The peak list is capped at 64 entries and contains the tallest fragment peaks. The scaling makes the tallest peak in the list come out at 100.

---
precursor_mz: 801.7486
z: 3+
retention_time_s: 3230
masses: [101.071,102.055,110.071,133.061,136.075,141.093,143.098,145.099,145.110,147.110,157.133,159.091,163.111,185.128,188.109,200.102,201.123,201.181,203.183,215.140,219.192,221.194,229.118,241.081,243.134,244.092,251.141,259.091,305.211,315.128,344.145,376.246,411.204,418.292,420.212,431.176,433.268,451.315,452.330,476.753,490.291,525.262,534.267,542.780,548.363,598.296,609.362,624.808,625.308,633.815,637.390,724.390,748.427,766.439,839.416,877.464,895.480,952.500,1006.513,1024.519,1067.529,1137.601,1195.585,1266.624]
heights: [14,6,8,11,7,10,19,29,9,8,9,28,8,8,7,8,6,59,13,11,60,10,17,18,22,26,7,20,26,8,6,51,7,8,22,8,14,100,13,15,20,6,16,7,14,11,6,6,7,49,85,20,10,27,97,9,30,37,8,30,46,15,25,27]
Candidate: (+304.21)-AGGFSDLDQALEEEWK(+304.21) (99%)
Mods: an iTRAQ 8-plex tag on the N-terminus and an iTRAQ 8-plex tag on K16 | Formula: C93[13C]14H163N25[15N]2O35 | Theoretical neutral mass: 2402.2215 Da | Cleavages seen: 14 of 15 | Protein's organism: Penaeus vannamei | Neutral mass: 2402.224 Da | Order not fixed by the main ion series: F4-S5
Peaks accounted for: Imm-Q 101.071, Imm-E 102.055, int(AL-CO) 157.133, Imm-W 159.091, int(AL) 185.128, int(QA) 200.102, int(DL-CO) 201.123, int(LE-CO) 215.140, int(DL) 229.118, int(EE-H2O) 241.081, int(LE) 243.134, int(DQ) 244.092, int(EE) 259.091, tag ion 305.211, int(DQA) 315.128, int(DLD) 344.145, b1 376.246, int(SDLD) 431.176, b2 433.268, y1 451.315, b3 490.291, y2 637.390, b5 724.390, y3-H2O 748.427, y3 766.439, b6 839.416, y4-H2O 877.464, y4 895.480, b7 952.500, y5-H2O 1006.513, y5 1024.519, b8 1067.529, y6 1137.601, b9 1195.585, b10 1266.624

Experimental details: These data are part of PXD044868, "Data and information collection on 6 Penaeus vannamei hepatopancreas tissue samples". The sample analysed here came from Penaeus vannamei. Experimental condition: material: hepatopancreas; treatment: white spot syndrome virus infection; time: 12 h post infection. Enzyme: trypsin. The spectra were recorded on Q Exactive HF.